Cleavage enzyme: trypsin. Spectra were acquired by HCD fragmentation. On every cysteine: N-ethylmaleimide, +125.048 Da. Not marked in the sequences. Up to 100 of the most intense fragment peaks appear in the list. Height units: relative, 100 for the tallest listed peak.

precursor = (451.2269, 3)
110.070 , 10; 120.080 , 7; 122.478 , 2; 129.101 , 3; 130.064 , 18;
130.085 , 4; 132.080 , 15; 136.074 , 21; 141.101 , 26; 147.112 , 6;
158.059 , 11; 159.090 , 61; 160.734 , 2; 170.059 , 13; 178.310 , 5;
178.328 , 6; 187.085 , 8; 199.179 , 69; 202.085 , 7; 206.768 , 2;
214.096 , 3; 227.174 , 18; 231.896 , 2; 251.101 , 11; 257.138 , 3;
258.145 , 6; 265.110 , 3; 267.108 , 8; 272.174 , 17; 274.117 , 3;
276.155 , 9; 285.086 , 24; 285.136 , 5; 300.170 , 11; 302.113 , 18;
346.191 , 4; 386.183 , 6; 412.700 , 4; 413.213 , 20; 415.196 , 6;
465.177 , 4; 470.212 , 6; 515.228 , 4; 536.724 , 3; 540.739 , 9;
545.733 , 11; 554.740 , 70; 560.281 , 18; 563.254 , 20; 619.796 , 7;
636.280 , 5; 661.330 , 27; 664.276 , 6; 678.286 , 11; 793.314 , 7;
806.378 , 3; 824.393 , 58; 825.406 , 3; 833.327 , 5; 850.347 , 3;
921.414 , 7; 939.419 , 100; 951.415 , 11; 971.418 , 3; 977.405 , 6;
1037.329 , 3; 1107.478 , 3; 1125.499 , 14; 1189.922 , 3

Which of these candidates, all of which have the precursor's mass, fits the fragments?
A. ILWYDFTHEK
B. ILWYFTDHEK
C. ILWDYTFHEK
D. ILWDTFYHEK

ILWDYTFHEK, labeled C. The number of matched b and y ions is 10 for A, 9 for B, 13 for C and 11 for D.

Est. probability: 99%
Fragment assignments: H immonium at 110.070, F immonium at 120.080, y1-H2O+ at 129.101, y1-NH3+ at 130.085, Y immonium at 136.074, y1+ at 147.112, W immonium at 159.090, a2+ at 199.179, b2+ at 227.174, FH-CO internal at 257.138, y2-H2O+ at 258.145, HE internal at 267.108, LW-CO internal at 272.174, WD-CO internal at 274.117, y2+ at 276.155, FH internal at 285.136, LW internal at 300.170, WD internal at 302.113, TFH internal at 386.183, y6++ at 412.700, y3+ at 413.213, LWD internal at 415.196, WDY internal at 465.177, y7++ at 470.212, TFHE internal at 515.228, y8-NH3++ at 554.740, y4+ at 560.281, y8++ at 563.254, y9++ at 619.796, y5+ at 661.330, y6-H2O+ at 806.378, y6+ at 824.393, y7-H2O+ at 921.414, y7+ at 939.419, y8-H2O+ at 1107.478, y8+ at 1125.499